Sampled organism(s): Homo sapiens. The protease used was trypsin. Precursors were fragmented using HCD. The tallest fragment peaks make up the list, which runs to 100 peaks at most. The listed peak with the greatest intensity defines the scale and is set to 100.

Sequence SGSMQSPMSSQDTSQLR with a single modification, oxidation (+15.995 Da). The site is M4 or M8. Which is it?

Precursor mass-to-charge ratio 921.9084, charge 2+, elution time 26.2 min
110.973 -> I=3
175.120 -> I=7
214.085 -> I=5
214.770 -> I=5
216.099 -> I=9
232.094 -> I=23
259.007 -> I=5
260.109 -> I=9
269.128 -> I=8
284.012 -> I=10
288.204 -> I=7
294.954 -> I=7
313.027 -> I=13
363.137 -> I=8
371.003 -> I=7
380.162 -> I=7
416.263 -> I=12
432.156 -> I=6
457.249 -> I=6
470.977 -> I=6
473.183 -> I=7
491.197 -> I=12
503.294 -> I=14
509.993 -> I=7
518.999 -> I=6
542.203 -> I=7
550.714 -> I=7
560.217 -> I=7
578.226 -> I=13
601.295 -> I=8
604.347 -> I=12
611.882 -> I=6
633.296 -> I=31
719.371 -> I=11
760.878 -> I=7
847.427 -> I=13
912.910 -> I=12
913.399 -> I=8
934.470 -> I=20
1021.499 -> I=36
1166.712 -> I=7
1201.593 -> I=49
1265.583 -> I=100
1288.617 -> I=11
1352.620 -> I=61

The modification is assigned to M8: SGSMQSPM[Oxidation]SSQDTSQLR. Ion(s) y(11)^2+ at 633.296, y(11) at 1265.583 and y(12) at 1352.620: match for M8, no match for M4.

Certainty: confident, 99%
Marked peaks: 175.12 [y(1)] | 288.20 [y(2)] | 416.26 [y(3)] | 503.29 [y(4)] | 604.35 [y(5)] | 719.37 [y(6)] | 847.43 [y(7)] | 934.47 [y(8)] | 1021.50 [y(9)] | 1265.58 [y(11)] | 633.30 [y(11)^2+] | 1352.62 [y(12)] | 232.09 [b(3)] | 363.14 [b(4)] | 491.20 [b(5)] | 578.23 [b(6)] | 1201.59 [y(11)-CH4SO] | 601.30 [y(11)-CH4SO^2+] | 1288.62 [y(12)-CH4SO] | 214.09 [b(3)-H2O] | 473.18 [b(5)-H2O] | 560.22 [b(6)-H2O] | 912.91 [prec-H2O^2+] | 913.40 [prec-NH3^2+] | 216.10 [int(QS)] | 260.11 [int(MQ)]